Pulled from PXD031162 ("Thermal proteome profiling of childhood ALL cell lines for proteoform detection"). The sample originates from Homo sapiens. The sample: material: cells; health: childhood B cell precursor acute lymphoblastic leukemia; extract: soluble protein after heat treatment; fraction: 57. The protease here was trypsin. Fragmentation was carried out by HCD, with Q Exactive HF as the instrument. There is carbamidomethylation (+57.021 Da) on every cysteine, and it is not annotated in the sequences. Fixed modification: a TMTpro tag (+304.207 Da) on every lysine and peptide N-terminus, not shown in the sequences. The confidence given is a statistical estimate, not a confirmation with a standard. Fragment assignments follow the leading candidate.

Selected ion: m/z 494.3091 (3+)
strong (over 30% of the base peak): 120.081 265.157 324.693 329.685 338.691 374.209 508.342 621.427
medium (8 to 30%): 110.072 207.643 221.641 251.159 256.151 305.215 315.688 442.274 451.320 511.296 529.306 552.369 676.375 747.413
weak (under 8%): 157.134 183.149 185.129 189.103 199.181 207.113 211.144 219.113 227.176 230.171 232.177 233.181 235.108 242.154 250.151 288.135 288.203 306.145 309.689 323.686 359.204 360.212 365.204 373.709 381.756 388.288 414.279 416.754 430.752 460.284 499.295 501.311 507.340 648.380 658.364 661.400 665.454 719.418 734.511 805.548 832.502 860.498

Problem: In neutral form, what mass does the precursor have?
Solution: With 1.00728 as the proton mass, (m/z − 1.00728) × 3 = 1479.905 Da.

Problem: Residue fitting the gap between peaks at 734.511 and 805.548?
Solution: gap=71.037; residue=alanine (A); residue mass=71.037

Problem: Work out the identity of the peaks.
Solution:
mz,ion
451.32,y1
508.34,y2
621.43,y3
734.51,y4
805.55,y5
442.27,b1
221.64,b1(2+)
529.31,b2
265.16,b2(2+)
676.38,b3
338.69,b3(2+)
747.41,b4
374.21,b4(2+)
860.50,b5
430.75,b5(2+)
511.30,b2-18
256.15,b2-18(2+)
658.36,b3-18
329.69,b3-18(2+)
365.20,b4-18(2+)
414.28,a1
501.31,a2
648.38,a3
719.42,a4
832.50,a5
157.13,internal-AL-28
185.13,internal-AL
199.18,internal-LL-28
207.11,internal-SF-28
219.11,internal-FA
227.18,internal-LL
235.11,internal-SF
288.14,internal-SFA-18
306.15,internal-SFA
110.07,imm. H
120.08,imm. F
305.22,tag ion

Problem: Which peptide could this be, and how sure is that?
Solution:
  HSFALLGK, 99%

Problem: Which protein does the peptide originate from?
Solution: Tripeptidyl-peptidase 2 (TPP2, P29144), residues 926 to 933.

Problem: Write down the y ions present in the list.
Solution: y1, y2, y3, y4 and y5.